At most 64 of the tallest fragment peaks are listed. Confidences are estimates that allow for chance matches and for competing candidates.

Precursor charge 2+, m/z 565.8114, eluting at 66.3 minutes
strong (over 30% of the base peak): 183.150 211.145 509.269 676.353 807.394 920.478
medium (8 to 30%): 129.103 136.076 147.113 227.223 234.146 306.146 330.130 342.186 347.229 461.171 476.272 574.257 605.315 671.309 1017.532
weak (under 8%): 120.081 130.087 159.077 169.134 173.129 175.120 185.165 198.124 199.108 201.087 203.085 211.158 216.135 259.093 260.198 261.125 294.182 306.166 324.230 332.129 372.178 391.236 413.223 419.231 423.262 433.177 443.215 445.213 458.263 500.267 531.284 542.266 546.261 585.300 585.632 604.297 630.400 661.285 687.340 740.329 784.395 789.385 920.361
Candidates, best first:
#1 LPLMAEEISK	99%
Mods: none
Precursor error: +2.6 ppm
Backbone bonds with an ion: 9 of 9
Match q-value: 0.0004
Organism: Danio rerio
Precursor neutral mass: 1129.608 Da
Interpreted peaks: 129.103 is y1-H2O; 130.087 is y1-NH3; 147.113 is y1; 183.150 is a2; 201.087 is internal AE; 203.085 is internal MA; 211.145 is b2; 216.135 is y2-H2O; 234.146 is y2; 259.093 is internal EE; 324.230 is b3; 330.130 is internal AEE; 332.129 is internal MAE; 342.186 is internal PLM; 347.229 is y3; 372.178 is internal EEI; 413.223 is internal PLMA; 443.215 is internal AEEI; 445.213 is internal LMAE; 458.263 is y4-H2O; 461.171 is internal MAEE; 476.272 is y4; 500.267 is y9-H2O(2+); 509.269 is y9(2+); 542.266 is internal PLMAE; 605.315 is y5; 671.309 is internal PLMAEE; 676.353 is y6; 784.395 is b7; 789.385 is y7-H2O; 807.394 is y7; 920.478 is y8; 1017.532 is y9

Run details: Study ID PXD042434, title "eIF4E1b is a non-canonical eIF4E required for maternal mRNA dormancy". Source organism: Danio rerio. Protein cleavage by trypsin. Tandem mass spectra were obtained by HCD.